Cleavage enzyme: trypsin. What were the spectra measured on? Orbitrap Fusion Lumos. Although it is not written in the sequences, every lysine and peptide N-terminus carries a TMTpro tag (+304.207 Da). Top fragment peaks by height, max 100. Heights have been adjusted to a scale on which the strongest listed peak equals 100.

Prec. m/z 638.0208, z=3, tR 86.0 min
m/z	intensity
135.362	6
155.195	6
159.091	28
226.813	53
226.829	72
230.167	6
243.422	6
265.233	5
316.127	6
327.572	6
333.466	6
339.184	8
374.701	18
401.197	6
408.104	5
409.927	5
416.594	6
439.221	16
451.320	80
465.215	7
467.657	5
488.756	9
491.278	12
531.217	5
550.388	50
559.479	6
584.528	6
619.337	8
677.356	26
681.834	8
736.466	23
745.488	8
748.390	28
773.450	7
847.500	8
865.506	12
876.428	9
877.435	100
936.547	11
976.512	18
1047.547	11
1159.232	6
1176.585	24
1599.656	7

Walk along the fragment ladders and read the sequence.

Neutral mass 1911.041 Da (precursor m/z 638.0208, 3+).

y ions in order from the C-terminus, measured from water plus a proton (19.018):
y1 451.320: +432.302 = K(+304.21)
y2 550.388: +99.068 = V
y3 736.466: +186.078 = W
y4 865.506: +129.040 = E
y5 936.547: +71.041 = A
From the end of the y ladder to the whole peptide (MH+): 975.50 = a gap (residues unknown)

Series: b; read from: N-terminus; start: a proton (1.007):
b 491.278: +490.271 = tentatively W, or A + D, or E + G, after taking off the terminal +304.21, order unknown
b 677.356: +186.078 = W
b 748.390: +71.034 = A
b 877.435: +129.045 = E
b 976.512: +99.077 = V
b 1047.547: +71.035 = A
b 1176.585: +129.038 = E
Whole peptide (MH+, less water) minus the last b ion: 717.45 = a gap (residues unknown)

What the steps support is {490.271}WAEVAEWVK; they leave the rest open.

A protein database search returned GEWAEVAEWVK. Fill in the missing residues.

490.271 Da is (tmtpro)-GE, whose residues add up to 490.271.
The peptide's calculated mass is 1911.039 Da.

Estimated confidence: 0.99
Fragment annotation:
- 159.09: Imm-W
- 316.13: int. EW
- 451.32: y1
- 491.28: b2
- 550.39: y2
- 677.36: b3
- 736.47: y3
- 748.39: b4
- 847.50: y4-H2O
- 865.51: y4
- 877.44: b5
- 936.55: y5
- 976.51: b6
- 1047.55: b7
- 1176.59: b8